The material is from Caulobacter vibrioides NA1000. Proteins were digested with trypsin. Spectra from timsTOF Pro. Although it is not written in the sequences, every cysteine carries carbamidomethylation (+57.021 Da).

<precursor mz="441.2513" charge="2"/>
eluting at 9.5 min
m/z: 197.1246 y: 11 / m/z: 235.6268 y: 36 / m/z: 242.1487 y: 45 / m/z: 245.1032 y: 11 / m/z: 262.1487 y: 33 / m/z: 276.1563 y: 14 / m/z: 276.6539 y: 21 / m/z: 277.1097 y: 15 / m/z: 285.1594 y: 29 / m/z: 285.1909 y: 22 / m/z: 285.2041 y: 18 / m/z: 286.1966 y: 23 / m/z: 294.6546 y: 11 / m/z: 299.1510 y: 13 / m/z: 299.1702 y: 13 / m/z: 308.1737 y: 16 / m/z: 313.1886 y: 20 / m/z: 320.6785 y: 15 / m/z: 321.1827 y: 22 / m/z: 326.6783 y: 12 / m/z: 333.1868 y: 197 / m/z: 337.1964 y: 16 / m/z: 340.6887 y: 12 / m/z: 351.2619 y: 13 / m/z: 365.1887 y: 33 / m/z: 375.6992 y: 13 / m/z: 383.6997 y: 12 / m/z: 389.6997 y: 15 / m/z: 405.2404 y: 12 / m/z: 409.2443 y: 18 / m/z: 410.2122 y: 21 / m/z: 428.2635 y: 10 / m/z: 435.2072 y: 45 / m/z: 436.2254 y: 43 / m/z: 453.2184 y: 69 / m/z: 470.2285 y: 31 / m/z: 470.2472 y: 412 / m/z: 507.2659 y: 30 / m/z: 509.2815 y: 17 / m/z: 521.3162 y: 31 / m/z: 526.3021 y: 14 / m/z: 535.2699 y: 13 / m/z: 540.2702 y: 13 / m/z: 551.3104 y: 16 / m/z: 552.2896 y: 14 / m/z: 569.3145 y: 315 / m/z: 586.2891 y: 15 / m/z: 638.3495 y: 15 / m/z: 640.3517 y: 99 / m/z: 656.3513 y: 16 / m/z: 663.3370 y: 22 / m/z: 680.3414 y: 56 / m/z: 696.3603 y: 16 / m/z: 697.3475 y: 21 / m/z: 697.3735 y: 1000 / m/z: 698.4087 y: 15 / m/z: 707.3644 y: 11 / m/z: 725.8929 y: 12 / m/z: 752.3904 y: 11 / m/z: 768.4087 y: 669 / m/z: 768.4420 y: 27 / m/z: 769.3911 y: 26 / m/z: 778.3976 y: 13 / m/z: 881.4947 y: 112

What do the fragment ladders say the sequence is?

The precursor appears at m/z 441.2513 with charge 2+; its neutral mass is 880.488 Da.

The y-ion series, read from the C-terminus, with a start of 19.018 (water plus a proton):
y2 262.1487: +243.1309 = a gap that may be D + K, or R + S (this step gives no order)
y3 333.1868: +71.0381 = A
y4 470.2472: +137.0604 = H
y5 569.3145: +99.0673 = V
y6 640.3517: +71.0372 = A
y7 697.3735: +57.0218 = G
y8 768.4087: +71.0352 = A
From the end of the y ladder to the whole peptide (MH+): 113.09 = L/I

b series, reading in from the N-terminus, initial value a proton (1.007):
b? 242.1487: +241.1414 = a gap that may be L/I + Q (this step gives no order)
b? 313.1886: +71.0399 = A

Reading, N- to C-terminus: LAGAVHA<gap 243.1309> (unresolved stretches are given as masses). L is written for L/I.

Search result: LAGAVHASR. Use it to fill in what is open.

SR accounts for the 243.1309 gap (calc. 243.133).
Whole peptide: calculated 880.488 Da, measured 880.488.

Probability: 0.99
Matched peaks:
m/z 235.63: y(4)^2
m/z 242.15: b(3)
m/z 262.15: y(2)
m/z 276.16: y(5)-H2O^2
m/z 285.16: y(5)^2
m/z 285.19: a(4)
m/z 299.17: int(AGAV)
m/z 308.17: int(AVH)
m/z 313.19: b(4)
m/z 320.68: y(6)^2
m/z 333.19: y(3)
m/z 375.70: y(8)-H2O^2
m/z 453.22: y(4)-NH3
m/z 470.25: y(4)
m/z 551.31: y(5)-H2O
m/z 552.29: y(5)-NH3
m/z 569.31: y(5)
m/z 640.35: y(6)
m/z 680.34: y(7)-NH3
m/z 697.37: y(7)
m/z 768.41: y(8)
m/z 881.49: precursor